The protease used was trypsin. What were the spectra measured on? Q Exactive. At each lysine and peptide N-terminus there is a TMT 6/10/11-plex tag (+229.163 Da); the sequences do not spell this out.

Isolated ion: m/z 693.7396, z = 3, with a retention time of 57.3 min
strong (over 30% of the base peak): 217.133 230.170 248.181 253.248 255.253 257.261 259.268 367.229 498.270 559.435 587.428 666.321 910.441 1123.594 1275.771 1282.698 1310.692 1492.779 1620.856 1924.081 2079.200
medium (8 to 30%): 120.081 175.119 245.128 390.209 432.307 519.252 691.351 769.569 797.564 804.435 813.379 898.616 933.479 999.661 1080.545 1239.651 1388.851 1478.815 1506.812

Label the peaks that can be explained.
y1 +R 175.119; y6 691.351; y7 +L 804.435; y8 +E 933.479; y9 +F 1080.545; y13 1492.779; b1 +K 587.428; b3 +PL 797.564; b4 +T 898.616; b5 +T 999.661; b7 +FE 1275.771; b8 +L 1388.851; a1 559.435; a3 769.569; precursor 2079.200; Imm-F 120.081; tag ion 230.170

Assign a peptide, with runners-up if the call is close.
KPLTTFELAQYGPR, probability 0.99

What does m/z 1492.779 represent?
Peak m/z 1492.779 -> y13: the last 13 residues (PLTTFELAQYGPR), charge 1+.

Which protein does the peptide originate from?
Tocopherol cyclase (KIW84_050747, A0A9D5ACW0, Pisum sativum), residues 125 to 138.